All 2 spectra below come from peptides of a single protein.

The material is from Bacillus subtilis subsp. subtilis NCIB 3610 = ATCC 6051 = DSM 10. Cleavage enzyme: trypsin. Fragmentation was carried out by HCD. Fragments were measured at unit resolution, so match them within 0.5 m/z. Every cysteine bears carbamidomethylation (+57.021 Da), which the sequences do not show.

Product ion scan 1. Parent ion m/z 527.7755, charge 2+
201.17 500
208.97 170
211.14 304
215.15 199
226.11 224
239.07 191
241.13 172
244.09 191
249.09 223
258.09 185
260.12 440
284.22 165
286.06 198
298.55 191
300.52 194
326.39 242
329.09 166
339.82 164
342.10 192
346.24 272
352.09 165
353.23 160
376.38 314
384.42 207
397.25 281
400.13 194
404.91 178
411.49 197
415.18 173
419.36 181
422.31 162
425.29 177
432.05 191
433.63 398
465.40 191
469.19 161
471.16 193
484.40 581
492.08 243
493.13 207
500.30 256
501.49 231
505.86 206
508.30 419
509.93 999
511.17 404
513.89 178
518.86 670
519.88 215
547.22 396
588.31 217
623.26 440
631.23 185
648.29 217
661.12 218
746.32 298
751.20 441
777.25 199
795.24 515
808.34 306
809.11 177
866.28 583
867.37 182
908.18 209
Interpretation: STDKDTFLK (0.99)
Annotated peaks: y2+ +LK = 260.12; y4+ +TF = 508.30; y5+ +D = 623.26; y6+ +K = 751.20; y6++ = 376.38; y7+ +D = 866.28; y7++ = 433.63; y8++ +T = 484.40; b4+ = 432.05; b5+ +D = 547.22; b6+ +T = 648.29; b7+ +F = 795.24; b8+ +L = 908.18; b3-H2O+ = 286.06; b4-NH3+ = 415.18; b6-NH3+ = 631.23; b7-H2O+ = 777.25; p-H2O++ = 518.86; y7+ iso1 = 867.37

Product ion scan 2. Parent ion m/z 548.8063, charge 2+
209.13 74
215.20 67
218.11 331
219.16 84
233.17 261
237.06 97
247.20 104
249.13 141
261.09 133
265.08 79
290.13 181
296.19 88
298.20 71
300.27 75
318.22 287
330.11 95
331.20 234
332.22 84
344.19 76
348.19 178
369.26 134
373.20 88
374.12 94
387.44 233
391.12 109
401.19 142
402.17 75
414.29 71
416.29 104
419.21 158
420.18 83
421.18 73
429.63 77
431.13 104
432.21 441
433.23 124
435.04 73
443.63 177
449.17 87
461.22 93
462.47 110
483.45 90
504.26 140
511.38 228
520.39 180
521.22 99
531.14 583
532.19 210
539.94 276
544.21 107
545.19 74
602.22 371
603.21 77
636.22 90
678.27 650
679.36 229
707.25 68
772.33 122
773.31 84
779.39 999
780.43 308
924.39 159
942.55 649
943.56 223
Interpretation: GPYTFVTLAK (0.99)
Annotated peaks: y2+ +AK = 218.11; y3+ +L = 331.20; y4+ +T = 432.21; y5+ +V = 531.14; y6+ +F = 678.27; y7+ +T = 779.39; y8+ +Y = 942.55; y9++ +P = 520.39; b3+ +GPY = 318.22; b4+ +T = 419.21; y4-H2O+ = 414.29; b3-H2O+ = 300.27; b4-H2O+ = 401.19; a3+ = 290.13; a4+ = 391.12; p-H2O++ = 539.94; y4+ iso1 = 433.23; y5+ iso1 = 532.19; y6+ iso1 = 679.36; y7+ iso1 = 780.43; y8+ iso1 = 943.56

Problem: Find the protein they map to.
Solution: 5-methyltetrahydropteroyltriglutamate--homocysteine methyltransferase (metE, P80877).

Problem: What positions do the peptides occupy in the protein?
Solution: STDKDTFLK (31-39), GPYTFVTLAK (159-168).

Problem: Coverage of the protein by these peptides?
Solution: Out of 762 residues, 19; that is 2%.